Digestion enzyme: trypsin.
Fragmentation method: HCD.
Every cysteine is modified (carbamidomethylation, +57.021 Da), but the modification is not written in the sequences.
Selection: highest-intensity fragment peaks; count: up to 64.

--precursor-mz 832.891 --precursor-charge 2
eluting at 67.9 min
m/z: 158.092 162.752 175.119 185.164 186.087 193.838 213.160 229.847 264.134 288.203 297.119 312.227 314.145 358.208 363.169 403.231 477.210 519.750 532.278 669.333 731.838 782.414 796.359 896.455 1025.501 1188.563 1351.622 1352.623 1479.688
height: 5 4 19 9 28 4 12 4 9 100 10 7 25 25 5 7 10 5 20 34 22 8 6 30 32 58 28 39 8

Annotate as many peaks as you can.
y1 +R = 175.119 | y2 +I = 288.203 | y3 +D = 403.231 | y4 +E = 532.278 | y5 +H = 669.333 | y6 +L = 782.414 | y7 +N = 896.455 | y8 +E = 1025.501 | y9 +Y = 1188.563 | y10 +Y = 1351.622 | y11 +Q = 1479.688 | b2 +GQ = 186.087 | b3 +Q = 314.145 | b4 +Y = 477.210 | y11-17^2 = 731.838 | b3-17 = 297.119 | a2 = 158.092 | y10 iso1 = 1352.623

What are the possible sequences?
GQQYYENLHEDIR
Probability: 0.99
Competing matches: -